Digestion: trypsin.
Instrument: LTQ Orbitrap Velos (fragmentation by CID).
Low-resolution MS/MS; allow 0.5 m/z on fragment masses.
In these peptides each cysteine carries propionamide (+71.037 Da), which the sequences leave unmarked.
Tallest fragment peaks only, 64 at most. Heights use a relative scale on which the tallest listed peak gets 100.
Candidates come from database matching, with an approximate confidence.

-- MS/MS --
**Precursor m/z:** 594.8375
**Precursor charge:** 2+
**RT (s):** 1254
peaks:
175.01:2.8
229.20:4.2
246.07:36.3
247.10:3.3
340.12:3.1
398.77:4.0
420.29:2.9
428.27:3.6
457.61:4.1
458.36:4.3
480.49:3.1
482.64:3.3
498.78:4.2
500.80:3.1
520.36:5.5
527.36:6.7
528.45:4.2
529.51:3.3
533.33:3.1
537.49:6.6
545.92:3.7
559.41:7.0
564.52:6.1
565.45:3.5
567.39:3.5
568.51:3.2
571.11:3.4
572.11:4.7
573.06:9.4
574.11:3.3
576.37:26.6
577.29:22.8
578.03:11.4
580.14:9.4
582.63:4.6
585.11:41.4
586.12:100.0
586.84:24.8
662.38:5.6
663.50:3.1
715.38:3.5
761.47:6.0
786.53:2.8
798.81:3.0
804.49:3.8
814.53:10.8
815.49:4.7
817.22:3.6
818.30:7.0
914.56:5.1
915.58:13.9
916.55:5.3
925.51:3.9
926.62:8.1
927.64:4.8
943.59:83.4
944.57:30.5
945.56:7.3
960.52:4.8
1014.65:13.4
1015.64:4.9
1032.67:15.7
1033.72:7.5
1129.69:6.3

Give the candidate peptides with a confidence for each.
RSALVSTVEAR, probability 0.99

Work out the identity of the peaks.
* 229.20 = y2-NH3
* 246.07 = y2
* 428.27 = b4
* 527.36 = b5
* 586.12 = parent-H2O(2+)
* 662.38 = y6
* 663.50 = y6 isotope
* 715.38 = b7
* 761.47 = y7
* 786.53 = a8
* 814.53 = b8
* 815.49 = b8 isotope
* 915.58 = a9
* 925.51 = b9-H2O
* 926.62 = b9-NH3
* 943.59 = b9
* 944.57 = b9 isotope
* 1014.65 = b10
* 1032.67 = y10
* 1033.72 = y10 isotope